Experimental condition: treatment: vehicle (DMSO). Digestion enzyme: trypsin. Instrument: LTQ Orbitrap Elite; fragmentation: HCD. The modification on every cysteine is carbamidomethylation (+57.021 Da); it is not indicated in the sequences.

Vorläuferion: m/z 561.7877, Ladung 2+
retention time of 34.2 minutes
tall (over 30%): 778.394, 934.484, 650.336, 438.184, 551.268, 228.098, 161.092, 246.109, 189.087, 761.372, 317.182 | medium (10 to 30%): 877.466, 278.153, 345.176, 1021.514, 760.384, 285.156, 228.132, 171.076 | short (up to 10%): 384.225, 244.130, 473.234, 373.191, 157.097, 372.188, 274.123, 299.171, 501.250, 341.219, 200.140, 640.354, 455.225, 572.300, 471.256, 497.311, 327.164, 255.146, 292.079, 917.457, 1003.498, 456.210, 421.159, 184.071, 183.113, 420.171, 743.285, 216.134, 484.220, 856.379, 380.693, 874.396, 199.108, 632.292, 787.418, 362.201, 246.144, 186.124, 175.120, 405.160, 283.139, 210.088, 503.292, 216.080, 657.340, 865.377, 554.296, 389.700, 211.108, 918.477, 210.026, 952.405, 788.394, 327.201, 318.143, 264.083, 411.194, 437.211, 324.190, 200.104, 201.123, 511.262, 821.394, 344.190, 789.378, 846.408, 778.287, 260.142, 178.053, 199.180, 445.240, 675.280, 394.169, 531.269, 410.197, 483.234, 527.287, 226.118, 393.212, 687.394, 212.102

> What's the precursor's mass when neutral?
From (m/z − 1.00728) × 2 we get 1121.561 Da.

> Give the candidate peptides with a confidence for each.
  TSGVQVICMK, confident, 99%

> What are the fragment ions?
278.153: y2 +MK, 438.184: y3 +C, 551.268: y4 +I, 650.336: y5 +V, 778.394: y6 +Q, 389.700: y6²⁺, 877.466: y7 +V, 934.484: y8 +G, 1021.514: y9 +S, 511.262: y9²⁺, 189.087: b2 +TS, 246.109: b3 +G, 345.176: b4 +V, 473.234: b5 +Q, 572.300: b6 +V, 260.142: y2-H2O, 420.171: y3-H2O, 421.159: y3-NH3, 761.372: y6-NH3, 917.457: y8-NH3, 1003.498: y9-H2O, 171.076: b2-H2O, 228.098: b3-H2O, 327.164: b4-H2O, 455.225: b5-H2O, 456.210: b5-NH3, 554.296: b6-H2O, 161.092: a2, 317.182: a4, 445.240: a5, 157.097: int(GV), 200.140: int(VQ-CO), 226.118: int(SGV-H2O), 228.132: int(VQ), 244.130: int(SGV), 264.083: int(CM-CO), 274.123: int(IC), 285.156: int(GVQ), 292.079: int(CM), 327.201: int(VQV), 341.219: int(QVI), 372.188: int(SGVQ), 373.191: int(VIC), 384.225: int(GVQV), 405.160: int(ICM), 501.250: int(QVIC)

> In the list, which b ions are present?
b2, b3, b4, b5 and b6.